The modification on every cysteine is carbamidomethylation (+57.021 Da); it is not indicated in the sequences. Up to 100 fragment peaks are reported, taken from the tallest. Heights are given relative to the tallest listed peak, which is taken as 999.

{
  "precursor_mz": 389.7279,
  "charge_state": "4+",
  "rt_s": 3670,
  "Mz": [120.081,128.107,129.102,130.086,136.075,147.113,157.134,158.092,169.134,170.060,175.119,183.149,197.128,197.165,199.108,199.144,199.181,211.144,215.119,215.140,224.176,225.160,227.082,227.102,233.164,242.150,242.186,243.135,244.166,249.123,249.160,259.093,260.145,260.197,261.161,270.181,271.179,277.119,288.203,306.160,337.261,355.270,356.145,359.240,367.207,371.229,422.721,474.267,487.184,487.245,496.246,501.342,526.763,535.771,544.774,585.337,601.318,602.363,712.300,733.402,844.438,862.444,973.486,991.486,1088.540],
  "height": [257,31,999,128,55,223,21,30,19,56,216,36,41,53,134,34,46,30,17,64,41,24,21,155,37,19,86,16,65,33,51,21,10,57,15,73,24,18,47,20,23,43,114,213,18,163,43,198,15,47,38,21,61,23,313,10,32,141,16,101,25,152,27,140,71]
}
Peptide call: ILKLPEEMKDALR
Reliability: probable
Runners-up: n/a
PTMs: none; Elemental formula: C69H122N18O20S; Error: +1.4 ppm; Measured neutral mass: 1554.882 Da
Ion assignments: 158.092 y1-NH3+ | 169.134 b3-H2O++ | 175.119 y1+ | 199.181 a2+ | 271.179 y2-NH3+ | 288.203 y2+ | 337.261 b3-H2O+ | 355.270 b3+ | 356.145 internal PEE | 359.240 y3+ | 367.207 y6++ | 422.721 y7-H2O++ | 474.267 y4+ | 487.184 internal PEEM | 487.245 y8-H2O++ | 496.246 y8++ | 535.771 y9-H2O++ | 544.774 y9++ | 585.337 y5-NH3+ | 601.318 y10++ | 602.363 y5+ | 733.402 y6+ | 844.438 y7-H2O+ | 862.444 y7+ | 973.486 y8-H2O+ | 991.486 y8+ | 1088.540 y9+

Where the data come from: The sample under study is from Treponema denticola ATCC 35405. Conditions of this sample: strain: ATCC 35405. Enzyme used for proteolysis: trypsin. For these measurements the instrument was Q Exactive.